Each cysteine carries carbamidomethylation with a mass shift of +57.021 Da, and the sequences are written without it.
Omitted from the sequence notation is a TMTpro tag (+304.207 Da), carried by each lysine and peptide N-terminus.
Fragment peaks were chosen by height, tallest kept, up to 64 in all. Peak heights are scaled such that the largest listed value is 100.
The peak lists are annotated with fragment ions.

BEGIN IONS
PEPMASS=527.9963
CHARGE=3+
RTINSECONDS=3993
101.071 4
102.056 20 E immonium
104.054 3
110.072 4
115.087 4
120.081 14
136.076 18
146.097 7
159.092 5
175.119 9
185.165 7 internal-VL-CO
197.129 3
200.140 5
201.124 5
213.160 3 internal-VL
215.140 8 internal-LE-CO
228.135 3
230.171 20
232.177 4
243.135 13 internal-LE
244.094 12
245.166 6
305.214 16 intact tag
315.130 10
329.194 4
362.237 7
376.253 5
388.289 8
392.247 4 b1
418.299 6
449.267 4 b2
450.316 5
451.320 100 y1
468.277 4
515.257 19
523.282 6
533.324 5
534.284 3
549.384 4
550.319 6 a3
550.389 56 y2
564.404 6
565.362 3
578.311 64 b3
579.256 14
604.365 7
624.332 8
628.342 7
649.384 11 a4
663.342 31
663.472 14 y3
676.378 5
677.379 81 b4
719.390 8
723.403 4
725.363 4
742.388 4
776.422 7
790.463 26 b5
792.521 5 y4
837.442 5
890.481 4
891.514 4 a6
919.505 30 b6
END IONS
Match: SGEVLEIVK
How sure: 99%
Mods: only the fixed ones | Molecular formula: C59[13C]14H126N12[15N]4O21 | Error: +2.3 ppm | Explained intensity: 59% | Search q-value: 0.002 | Residues the ladder does not order: none

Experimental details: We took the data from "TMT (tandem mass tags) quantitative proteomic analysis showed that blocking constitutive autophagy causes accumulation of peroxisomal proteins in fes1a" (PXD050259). Sampled organism(s): Arabidopsis thaliana. The study asks how autophagy contributes to acquired thermotolerance in Arabidopsis lacking the HSP70 co-chaperone FES1a. atg7 and atg7 fes1a seedlings were heat-acclimated, exposed to lethal heat stress and allowed to recover for 24 h, with unstressed seedlings as controls, in three biological replicates. Proteomes were compared by TMT quantitative proteomics. The sample: material: seedlings; medium: MS solid medium. The digestion used trypsin. Mass spectrometer Q Exactive HF, fragmentation HCD.